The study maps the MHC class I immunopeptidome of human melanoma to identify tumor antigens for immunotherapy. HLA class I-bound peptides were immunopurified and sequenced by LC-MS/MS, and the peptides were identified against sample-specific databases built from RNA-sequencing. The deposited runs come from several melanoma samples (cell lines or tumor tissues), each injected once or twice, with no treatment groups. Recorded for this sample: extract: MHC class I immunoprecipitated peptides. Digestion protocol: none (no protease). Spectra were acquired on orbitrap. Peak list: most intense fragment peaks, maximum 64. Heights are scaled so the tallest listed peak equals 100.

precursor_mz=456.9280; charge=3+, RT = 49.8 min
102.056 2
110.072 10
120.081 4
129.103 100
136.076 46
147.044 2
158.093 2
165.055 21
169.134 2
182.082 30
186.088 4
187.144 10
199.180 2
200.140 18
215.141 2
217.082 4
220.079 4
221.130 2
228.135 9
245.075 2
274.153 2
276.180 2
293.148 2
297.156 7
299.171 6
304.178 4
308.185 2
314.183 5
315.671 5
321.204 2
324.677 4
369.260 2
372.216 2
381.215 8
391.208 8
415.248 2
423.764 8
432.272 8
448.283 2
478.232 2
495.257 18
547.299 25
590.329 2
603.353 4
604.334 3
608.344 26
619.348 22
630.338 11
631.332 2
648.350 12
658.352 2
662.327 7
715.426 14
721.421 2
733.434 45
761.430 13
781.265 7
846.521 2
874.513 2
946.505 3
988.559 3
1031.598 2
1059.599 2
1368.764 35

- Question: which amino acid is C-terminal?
  Residue: tyrosine (Y).

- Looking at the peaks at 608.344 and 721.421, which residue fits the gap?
  The gap equals 113.077 and corresponds to leucine or isoleucine (L/I), which has a residue mass of 113.084.

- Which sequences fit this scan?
  RFKDTIINAKY
Reliability: 99%

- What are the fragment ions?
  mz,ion
120.08,imm(F)
136.08,imm(Y)
182.08,y1
274.15,b4(2+)
276.18,a2
293.15,y2-17
299.17,int(INA)
304.18,b2
314.18,int(NAK)
315.67,b5-18(2+)
324.68,b5(2+)
372.22,b6-18(2+)
381.22,y3
415.25,b3-17
432.27,b3
478.23,y4-17
495.26,y4
547.30,b4
608.34,y5
630.34,b5-18
648.35,b5
721.42,y6
733.43,a6
761.43,b6
846.52,a7
874.51,b7
988.56,b8
1031.60,a9
1059.60,b9
1368.76,precursor